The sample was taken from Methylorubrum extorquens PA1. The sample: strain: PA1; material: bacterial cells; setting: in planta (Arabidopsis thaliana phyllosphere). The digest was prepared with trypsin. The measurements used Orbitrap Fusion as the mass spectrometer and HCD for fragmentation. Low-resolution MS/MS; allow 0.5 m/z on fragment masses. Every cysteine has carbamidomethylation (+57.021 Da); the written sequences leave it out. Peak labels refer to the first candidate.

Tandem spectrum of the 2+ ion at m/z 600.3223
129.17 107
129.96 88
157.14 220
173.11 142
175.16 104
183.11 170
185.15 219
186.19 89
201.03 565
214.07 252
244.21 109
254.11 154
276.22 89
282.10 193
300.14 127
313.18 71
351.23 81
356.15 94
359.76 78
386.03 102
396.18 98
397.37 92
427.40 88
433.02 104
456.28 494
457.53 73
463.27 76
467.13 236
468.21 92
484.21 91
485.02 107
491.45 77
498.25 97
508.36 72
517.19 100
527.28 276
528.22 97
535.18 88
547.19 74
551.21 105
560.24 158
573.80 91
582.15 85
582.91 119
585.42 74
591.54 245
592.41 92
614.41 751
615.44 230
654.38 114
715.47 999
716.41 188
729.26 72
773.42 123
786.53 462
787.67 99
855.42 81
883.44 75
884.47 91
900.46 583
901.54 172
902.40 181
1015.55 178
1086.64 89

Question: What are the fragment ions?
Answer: y1 (175.16), y4 (456.28), y5 (527.28), y6 (614.41), y7 (715.47), y8 (786.53), y9 (900.46), b2 (201.03), b3 (300.14), y1-H2O (157.14), y9-NH3 (883.44), y10-H2O^2 (491.45), b2-H2O (183.11), b3-H2O (282.10), b4-H2O (396.18), b5-H2O (467.13), a2 (173.11), parent-H2O^2 (591.54), y5 isotope (528.22), y6 isotope (615.44), y7 isotope (716.41), y8 isotope (787.67), y9 isotope (901.54)

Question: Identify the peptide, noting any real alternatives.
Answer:
1) EAVNATSAPLAR	99%

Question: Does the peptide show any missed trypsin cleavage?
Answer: Count: 0.

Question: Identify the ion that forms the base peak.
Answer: The peak at m/z 715.47 is the ion y7, which here means the last 7 residues (TSAPLAR), charge 1+.

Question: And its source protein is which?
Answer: Uncharacterized protein (TK0001_3557, A0A1P8QUE8), residues 85 to 96; it is shared, with other genes numbering 1.